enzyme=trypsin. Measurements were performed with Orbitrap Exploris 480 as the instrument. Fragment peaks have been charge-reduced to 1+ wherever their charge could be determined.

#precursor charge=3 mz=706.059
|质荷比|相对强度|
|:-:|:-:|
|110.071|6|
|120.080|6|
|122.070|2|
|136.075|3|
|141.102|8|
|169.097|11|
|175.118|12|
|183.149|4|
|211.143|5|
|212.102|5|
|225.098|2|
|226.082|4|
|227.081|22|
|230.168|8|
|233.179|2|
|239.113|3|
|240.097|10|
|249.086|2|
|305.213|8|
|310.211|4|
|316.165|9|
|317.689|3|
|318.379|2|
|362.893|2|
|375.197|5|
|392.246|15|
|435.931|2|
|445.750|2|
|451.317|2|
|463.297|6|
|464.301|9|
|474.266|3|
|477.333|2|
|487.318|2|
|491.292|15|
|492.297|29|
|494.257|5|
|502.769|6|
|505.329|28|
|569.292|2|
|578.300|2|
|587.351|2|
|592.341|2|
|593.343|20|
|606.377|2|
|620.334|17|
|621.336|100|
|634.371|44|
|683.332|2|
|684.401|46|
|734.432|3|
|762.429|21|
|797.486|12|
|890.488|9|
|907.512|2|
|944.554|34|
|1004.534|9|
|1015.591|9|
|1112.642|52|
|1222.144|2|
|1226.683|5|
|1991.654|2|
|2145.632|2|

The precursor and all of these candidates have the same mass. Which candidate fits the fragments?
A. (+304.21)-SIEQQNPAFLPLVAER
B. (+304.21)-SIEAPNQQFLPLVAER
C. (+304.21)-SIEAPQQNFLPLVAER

(+304.21)-SIEQQNPAFLPLVAER (A). How many b and y ions match? 16 for A, 10 for B and 10 for C.

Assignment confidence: 99%
Assigned peaks:
120.080  immonium F
141.102  int PA-CO
169.097  int PA
175.118  y1
183.149  int LP-CO
211.143  int LP
212.102  int NP
305.213  tag ion
310.211  int PLV
316.165  int PAF
375.197  y3
392.246  b1
474.266  y4
477.333  a2
487.318  b2-H2O
505.329  b2
587.351  y5
606.377  a3
634.371  b3
684.401  y6
734.432  a4
762.429  b4
797.486  y7
890.488  b5
944.554  y8
1004.534  b6
1015.591  y9
1112.642  y10
1226.683  y11